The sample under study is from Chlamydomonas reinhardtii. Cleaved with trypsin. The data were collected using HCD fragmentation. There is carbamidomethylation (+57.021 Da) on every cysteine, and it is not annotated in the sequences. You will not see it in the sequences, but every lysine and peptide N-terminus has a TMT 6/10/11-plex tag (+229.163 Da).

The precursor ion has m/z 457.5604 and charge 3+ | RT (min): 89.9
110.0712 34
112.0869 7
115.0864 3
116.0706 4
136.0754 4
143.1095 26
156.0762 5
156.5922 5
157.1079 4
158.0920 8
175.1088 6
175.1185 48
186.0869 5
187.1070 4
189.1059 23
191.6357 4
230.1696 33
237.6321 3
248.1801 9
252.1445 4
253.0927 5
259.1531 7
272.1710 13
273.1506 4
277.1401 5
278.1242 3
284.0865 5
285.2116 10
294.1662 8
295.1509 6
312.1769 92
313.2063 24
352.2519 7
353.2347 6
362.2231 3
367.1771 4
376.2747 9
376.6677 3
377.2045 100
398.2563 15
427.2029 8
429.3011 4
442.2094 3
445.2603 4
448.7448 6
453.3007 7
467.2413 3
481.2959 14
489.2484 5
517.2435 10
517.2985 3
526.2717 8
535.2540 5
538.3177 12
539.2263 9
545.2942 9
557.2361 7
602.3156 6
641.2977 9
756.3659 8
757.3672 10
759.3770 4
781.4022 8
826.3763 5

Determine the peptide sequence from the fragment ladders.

Neutral precursor mass: 1369.659 Da, from m/z 457.5604 at charge 3+.

y ions: C-terminus first, starting mass water plus a proton (19.018):
y1 175.1185: +156.1007 = R
y2 312.1769: +137.0584 = H
y3 427.2029: +115.0260 = D
y4 526.2717: +99.0688 = V
y5 641.2977: +115.0260 = D
y7 826.3763: +185.0786 = a gap that may be A + N, or G + Q (this step gives no order)
What remains between the final y ion and the whole peptide (MH+)? 544.29 = a gap that may be E + W, after taking off the terminal +229.16 (this step gives no order)

Stepping through the b ions from the N-terminus, beginning from a proton (1.007):
b1 377.2045: +376.1972 = M(+15.99) with the terminal +229.16
b3 545.2942: +168.0897 = a gap that may be A + P (this step gives no order)
b4 602.3156: +57.0214 = G

Given the precursor mass, the b ion at 602.3156 and the y ion at 641.2977 break bonds that are 128.06 apart: Q

Sequence with mass gaps: M(+15.99)<168.0897>GQDVDHR.

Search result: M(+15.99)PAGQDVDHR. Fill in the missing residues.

The gap of 168.0897 is PA, calculated 168.090.
Calculated mass 1369.661 Da; observed 1369.659 Da.

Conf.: very high, 99%
Fragment matches:
mz,ion
377.20,b1
312.18,y2
175.12,y1
110.07,imm H
230.17,intact tag
481.30,b3-CH4SO
538.32,b4-CH4SO
545.29,b3
641.30,y5
158.09,y1-NH3
294.17,y2-H2O
427.20,y3
781.40,b6-CH4SO
526.27,y4
112.09,imm R-NH3
602.32,b4
295.15,y2-NH3
186.09,internal GQ
156.59,y2++
826.38,y7
253.09,internal DH
157.11,y1-H2O
376.67,y6-NH3++
517.30,a3